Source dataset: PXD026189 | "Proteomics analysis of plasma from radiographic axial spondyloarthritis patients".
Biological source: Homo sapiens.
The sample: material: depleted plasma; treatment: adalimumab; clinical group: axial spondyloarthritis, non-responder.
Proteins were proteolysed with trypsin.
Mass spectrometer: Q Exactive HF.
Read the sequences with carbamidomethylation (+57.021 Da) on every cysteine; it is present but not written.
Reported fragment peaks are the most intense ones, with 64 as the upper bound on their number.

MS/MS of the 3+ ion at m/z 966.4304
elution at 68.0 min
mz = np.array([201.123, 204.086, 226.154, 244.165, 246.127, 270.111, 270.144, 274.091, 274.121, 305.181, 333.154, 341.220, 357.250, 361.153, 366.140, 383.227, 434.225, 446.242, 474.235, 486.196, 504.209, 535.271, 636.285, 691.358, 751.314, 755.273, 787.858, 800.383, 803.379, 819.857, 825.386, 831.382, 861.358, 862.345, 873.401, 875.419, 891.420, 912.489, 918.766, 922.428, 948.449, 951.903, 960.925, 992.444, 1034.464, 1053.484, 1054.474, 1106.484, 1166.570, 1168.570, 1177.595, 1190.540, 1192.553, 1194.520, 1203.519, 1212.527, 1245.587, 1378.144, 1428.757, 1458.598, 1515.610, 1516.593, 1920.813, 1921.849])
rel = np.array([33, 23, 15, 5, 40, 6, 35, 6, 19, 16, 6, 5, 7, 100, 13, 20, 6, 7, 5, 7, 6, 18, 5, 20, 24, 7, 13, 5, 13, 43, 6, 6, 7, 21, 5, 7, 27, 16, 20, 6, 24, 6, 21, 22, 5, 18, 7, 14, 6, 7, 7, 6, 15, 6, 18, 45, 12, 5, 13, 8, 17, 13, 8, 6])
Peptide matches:
* TVCLPDGSFPSGSECHISGW[+31.9898]GVTETGK, 0.40
Observed mass: 2896.269 Da
Marked peaks: b3 (361.15) | y23^2 (1212.53) | CL-28 internal (246.13) | b2 (201.12) | y8-18 (891.42) | y9-18 (948.45) | y18^2 (960.93) | y7 (691.36) | CL internal (274.12) | y23-18^2 (1203.52) | y10 (1053.48) | y5 (535.27) | y3 (305.18) | y21^2 (1106.48) | y14-18^2 (787.86) | y18 (1920.81) | a4 (446.24) | PDG internal (270.11) | a3 (333.15) | y18-18^2 (951.90) | y11 (1166.57) | PDGSF internal (504.21) | y4 (434.23) | b4 (474.24) | y19^2 (1034.46)